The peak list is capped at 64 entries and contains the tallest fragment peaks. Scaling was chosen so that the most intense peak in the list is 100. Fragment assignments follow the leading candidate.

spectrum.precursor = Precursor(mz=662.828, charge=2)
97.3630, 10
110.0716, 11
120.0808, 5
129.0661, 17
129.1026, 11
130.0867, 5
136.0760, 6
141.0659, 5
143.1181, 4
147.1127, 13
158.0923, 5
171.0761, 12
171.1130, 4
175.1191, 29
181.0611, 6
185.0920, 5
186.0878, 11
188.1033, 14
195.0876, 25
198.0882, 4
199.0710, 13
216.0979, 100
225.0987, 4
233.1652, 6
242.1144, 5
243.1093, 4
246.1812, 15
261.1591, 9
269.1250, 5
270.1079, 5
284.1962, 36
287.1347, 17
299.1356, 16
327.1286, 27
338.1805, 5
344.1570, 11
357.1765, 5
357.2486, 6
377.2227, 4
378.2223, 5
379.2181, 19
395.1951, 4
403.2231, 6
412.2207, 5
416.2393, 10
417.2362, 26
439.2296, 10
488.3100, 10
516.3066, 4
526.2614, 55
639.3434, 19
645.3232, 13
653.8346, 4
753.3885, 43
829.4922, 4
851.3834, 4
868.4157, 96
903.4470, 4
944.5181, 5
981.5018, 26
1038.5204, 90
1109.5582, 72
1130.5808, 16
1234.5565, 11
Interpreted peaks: y1 (175.1191) | y2 (338.1805) | y3 (439.2296) | y4 (526.2614) | y5 (639.3434) | y6 (753.3885) | y7 (868.4157) | y8 (981.5018) | y9 (1038.5204) | y10 (1109.5582) | b2 (216.0979) | b3 (287.1347) | b4 (344.1570) | y1-NH3 (158.0923) | y7-NH3 (851.3834) | b2-H2O (198.0882) | b2-NH3 (199.0710) | b3-H2O (269.1250) | b3-NH3 (270.1079) | b4-NH3 (327.1286) | a2 (188.1033) | internal AG (129.0661) | internal GL-CO (143.1181) | internal GL (171.1130) | internal NA (186.0878) | internal NAG (243.1093) | internal AGLD (357.1765) | Imm-Y (136.0760)
First choice: TNAGLDNISTYR (0.99)
Elemental formula: C55H89N17O21; Theoretical neutral mass: 1323.6419 Da; Intensity explained: 66%; Bond coverage: 10 of 11; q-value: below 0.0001; Protein: 20S proteasome, A and B subunits (Pden_0826, A1B094); Location: 32-43; Protein's organism: Paracoccus denitrificans; Measured neutral mass: 1323.641 Da; Residues the ladder does not order: T1-N2

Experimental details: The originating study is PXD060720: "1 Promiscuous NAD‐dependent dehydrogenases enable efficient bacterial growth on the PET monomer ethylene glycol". The specimen is from Paracoccus denitrificans SD1. Proteolytic enzyme: trypsin. The instrument in this experiment was Orbitrap Exploris 480; ions were fragmented by HCD.